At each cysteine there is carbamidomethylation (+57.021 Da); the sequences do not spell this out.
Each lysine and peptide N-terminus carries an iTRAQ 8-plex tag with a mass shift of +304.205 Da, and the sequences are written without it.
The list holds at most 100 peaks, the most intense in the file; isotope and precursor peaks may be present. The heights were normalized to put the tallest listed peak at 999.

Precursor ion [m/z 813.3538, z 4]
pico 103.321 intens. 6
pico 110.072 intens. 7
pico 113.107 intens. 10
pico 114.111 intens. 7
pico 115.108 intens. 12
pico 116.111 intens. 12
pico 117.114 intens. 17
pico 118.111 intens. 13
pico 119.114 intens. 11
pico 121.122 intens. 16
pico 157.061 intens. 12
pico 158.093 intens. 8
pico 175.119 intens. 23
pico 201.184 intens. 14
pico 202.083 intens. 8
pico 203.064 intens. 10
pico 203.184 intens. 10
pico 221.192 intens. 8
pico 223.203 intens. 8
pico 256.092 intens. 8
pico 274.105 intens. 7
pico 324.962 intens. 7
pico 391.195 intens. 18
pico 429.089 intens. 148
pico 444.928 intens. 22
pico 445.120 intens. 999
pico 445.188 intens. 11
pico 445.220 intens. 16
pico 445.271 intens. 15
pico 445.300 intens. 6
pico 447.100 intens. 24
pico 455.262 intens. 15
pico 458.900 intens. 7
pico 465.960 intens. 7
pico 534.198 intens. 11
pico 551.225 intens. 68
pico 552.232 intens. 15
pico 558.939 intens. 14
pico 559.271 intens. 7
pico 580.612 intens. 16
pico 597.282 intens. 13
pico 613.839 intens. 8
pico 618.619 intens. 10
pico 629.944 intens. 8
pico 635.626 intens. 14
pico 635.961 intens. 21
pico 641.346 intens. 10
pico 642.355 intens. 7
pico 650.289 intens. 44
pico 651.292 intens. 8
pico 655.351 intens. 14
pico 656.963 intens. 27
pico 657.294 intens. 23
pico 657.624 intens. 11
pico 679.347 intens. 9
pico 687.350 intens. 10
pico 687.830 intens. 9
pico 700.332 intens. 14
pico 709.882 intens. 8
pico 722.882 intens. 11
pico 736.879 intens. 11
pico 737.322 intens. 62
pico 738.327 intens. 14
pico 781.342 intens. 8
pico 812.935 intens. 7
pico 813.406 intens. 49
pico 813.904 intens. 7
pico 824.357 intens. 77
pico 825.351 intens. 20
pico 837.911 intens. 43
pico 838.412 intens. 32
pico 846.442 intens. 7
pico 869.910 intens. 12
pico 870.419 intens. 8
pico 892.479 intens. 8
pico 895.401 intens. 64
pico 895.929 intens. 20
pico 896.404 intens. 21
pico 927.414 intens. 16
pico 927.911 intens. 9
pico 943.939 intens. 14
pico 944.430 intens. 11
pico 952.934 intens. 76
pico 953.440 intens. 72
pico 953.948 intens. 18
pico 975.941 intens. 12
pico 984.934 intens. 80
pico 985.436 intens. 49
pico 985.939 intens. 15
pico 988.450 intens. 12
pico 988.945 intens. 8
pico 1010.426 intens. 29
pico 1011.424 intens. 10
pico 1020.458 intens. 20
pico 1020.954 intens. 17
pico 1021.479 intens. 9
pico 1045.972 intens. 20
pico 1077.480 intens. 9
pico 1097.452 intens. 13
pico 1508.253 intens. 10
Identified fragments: 984.934 -> b13^2+, 824.357 -> y7, 551.225 -> y4, 895.401 -> y8, 737.322 -> y6, 985.436 -> b13^2+ isotope, 650.289 -> y5, 1010.426 -> y9, 656.963 -> b13^3+, 657.294 -> b13^3+ isotope, 175.119 -> y1, 896.404 -> y8 isotope, 825.351 -> y7 isotope, 1020.458 -> b14^2+, 391.195 -> y3, 1020.954 -> b14^2+ isotope, 117.114 -> reporter ion, 927.414 -> b12^2+, 121.122 -> reporter ion, 552.232 -> y4 isotope, 455.262 -> b4^2+, 985.939 -> b13^2+ 2nd isotope, 738.327 -> y6 isotope, 118.111 -> reporter ion, 1097.452 -> y10, 115.108 -> reporter ion, 975.941 -> b13-18^2+, 116.111 -> reporter ion, 869.910 -> b11^2+, 119.114 -> reporter ion, 534.198 -> y4-17, 657.624 -> b13^3+ 2nd isotope, 1011.424 -> y9 isotope, 618.619 -> b12^3+, 113.107 -> reporter ion, 687.350 -> b8^2+, 1077.480 -> b15^2+, 927.911 -> b12^2+ isotope, 892.479 -> b4-17, 870.419 -> b11^2+ isotope, 651.292 -> y5 isotope, 613.839 -> b7^2+, 256.092 -> int. SDA-18, 158.093 -> y1-17, 114.111 -> reporter ion, 274.105 -> int. SDA
Proposed sequence: RRYEPYGM[Oxidation]YSDDDANSDASSVCSER 0.99
Calculated mass: 3249.3882 Da
Mass error: -0.6 ppm
Cleavages seen: 16 of 24

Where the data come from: The sample analysed here came from Rattus rattus. The proteins underwent trypsin digestion. How were the spectra acquired? On LTQ Orbitrap Velos, using HCD.